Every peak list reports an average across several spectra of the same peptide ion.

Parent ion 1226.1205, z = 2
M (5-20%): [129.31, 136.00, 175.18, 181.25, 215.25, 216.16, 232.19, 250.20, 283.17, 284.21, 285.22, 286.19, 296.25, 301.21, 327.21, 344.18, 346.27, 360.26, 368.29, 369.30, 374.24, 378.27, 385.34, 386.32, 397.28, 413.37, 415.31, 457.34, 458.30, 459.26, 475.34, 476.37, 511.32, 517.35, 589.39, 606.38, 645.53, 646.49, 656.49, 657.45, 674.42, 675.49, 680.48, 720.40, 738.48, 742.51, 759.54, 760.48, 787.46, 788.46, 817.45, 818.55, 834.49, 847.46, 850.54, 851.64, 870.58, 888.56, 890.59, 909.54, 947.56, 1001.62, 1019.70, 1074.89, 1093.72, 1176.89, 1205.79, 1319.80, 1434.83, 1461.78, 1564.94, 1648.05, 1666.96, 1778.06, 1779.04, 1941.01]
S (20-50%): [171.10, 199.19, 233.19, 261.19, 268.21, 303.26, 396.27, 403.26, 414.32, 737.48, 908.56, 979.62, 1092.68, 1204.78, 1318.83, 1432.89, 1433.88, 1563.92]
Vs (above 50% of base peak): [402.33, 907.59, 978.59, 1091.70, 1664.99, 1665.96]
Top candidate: PTSQPYITMNNILAGLGYDGLGR - 99%
PTMs: none; Formula: C108H171N29O34S; Calculated mass: 2450.2264 Da; Explained intensity: 72%; Bond coverage: 20 of 22; Order taken from the database: P1-T2, G20-L21
Explained peaks: 402.33 y4+, 1664.99 y16+, 907.59 y9+, 1091.70 y11+, 978.59 y10+, 1665.96 y16+ 13C, 414.32 b4+, 737.48 y7+, 1432.89 y14+, 199.19 b2+, 1092.68 y11+ 13C, 979.62 y10+ 13C, 268.21 b3-H2O+, 908.56 y9+ 13C, 396.27 b4-H2O+, 1563.92 y15+, 171.10 a2+, 1318.83 y13+, 1433.88 y14+ 13C, 1204.78 y12+, 403.26 y4+ 13C, 1564.94 y15+ 13C, 738.48 y7+ 13C, 1779.04 y17+ 13C, 1778.06 y17+, 386.32 a4+, 1319.80 y13+ 13C, 286.19 b3+, 517.35 y5+, 175.18 y1+, 656.49 b6-H2O+, 674.42 b6+, 181.25 b2-H2O+, 415.31 b4+ 13C, 787.46 b7+, 759.54 a7+, 850.54 y8+, 1205.79 y12+ 13C, 232.19 y2+, 511.32 b5+, 720.40 y7-NH3+, 646.49 a6+, 1019.70 b9+ or y19++, 680.48 y6+, 851.64 y8+ 13C, 788.46 b7+ 13C, 215.25 y2-NH3+, 888.56 b8+, 870.58 b8-H2O+, 675.49 b6+ 13C, 385.34 y4-NH3+, 890.59 y9-NH3+, 1001.62 b9-H2O+, 1941.01 y18+

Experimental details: Taxon: Zea mays. These are HCD spectra. Low-resolution MS/MS; allow 0.5 m/z on fragment masses.